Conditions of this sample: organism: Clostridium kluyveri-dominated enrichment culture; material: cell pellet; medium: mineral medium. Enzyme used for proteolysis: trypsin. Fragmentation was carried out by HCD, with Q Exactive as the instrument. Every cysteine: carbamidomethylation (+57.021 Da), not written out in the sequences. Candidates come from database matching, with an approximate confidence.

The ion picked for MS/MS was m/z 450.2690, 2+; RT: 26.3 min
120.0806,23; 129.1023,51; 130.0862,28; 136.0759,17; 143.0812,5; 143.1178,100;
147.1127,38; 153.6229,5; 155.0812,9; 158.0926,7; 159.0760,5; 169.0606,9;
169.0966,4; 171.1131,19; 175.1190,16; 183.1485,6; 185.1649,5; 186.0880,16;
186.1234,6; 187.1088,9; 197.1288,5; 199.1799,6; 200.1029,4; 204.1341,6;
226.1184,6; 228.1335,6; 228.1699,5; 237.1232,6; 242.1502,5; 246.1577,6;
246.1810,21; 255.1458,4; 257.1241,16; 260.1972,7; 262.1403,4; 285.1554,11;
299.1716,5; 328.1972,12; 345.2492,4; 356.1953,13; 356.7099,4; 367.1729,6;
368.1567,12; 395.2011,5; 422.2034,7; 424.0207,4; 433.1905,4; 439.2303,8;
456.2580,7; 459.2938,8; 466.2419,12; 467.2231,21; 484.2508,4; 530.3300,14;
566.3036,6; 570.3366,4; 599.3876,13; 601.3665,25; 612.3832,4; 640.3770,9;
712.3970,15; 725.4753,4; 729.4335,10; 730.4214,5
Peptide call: GLQAANVVK
ID confidence: 0.99
Modifications: none
Molecular formula: C39H70N12O12
Calculated monoisotopic mass: 898.5236 Da
Precursor error: -0.2 ppm
Explained intensity: 50%
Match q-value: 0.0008
Order not shown by the fragments: G1-L2
Peaks accounted for:
y1 +K 147.1127
y2 +V 246.1810
y3 +V 345.2492
y4 +N 459.2938
y5 +A 530.3300
y6 +A 601.3665
b2 +GL 171.1131
b3 +Q 299.1716
y1-H2O 129.1023
y1-NH3 130.0862
y2-H2O 228.1699
y7-NH3 712.3970
a2 143.1178
int(AAN) 257.1241
int(ANV) 285.1554
int(AANV) 356.1953